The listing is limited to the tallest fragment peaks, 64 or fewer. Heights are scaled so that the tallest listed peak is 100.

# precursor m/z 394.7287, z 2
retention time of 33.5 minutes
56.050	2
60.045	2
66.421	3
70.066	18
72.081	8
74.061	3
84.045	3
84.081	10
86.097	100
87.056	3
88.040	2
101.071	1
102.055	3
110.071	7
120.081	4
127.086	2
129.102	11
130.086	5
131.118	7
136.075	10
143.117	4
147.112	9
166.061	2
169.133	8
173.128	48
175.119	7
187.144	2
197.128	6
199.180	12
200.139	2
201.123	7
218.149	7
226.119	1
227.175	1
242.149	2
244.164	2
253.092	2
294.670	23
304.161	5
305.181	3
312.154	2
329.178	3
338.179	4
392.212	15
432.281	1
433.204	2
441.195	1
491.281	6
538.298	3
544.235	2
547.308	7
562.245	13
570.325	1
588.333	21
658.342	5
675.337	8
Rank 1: SLPVSGTK [0.98]
Formula: C34H61N9O12
Intensity explained: 67%
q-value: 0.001
Source protein: Myocardin-related transcription factor A (Mrtfa, Q8K4J6)
Protein positions: 401-408
Measured neutral mass: 787.443 Da
Assignments: {"147.112": "y1", "305.181": "y3", "392.212": "y4", "491.281": "y5", "588.333": "y6", "294.670": "y6²⁺", "201.123": "b2", "129.102": "y1-H2O", "130.086": "y1-NH3", "570.325": "y6-H2O", "60.045": "a1", "173.128": "a2", "169.133": "internal-PV-CO", "197.128": "internal-PV", "70.066": "Imm-P", "72.081": "Imm-V", "74.061": "Imm-T", "84.081": "Imm-K-NH3", "86.097": "Imm-L/I"}

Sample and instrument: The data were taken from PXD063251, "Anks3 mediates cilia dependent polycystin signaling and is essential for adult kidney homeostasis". Sample from Mus musculus. Anti-Anks3 immunoprecipitation with Protein G magnetic beads; SDS-PAGE, 75 kDa band excised, in-gel reduction, alkylation and trypsin digestion; nanoACQUITY C18 nanoLC, Orbitrap HCD MS/MS, label-free quantitation, triplicate injections. Sample details: strain: Pkd1 flox/flox; Pax8rtTA; TetOCre; material: primary kidney cell culture; extract: anti-Anks3 immunoprecipitate, 75 kDa gel band. Protease used: trypsin. What were the spectra measured on? Q Exactive Plus.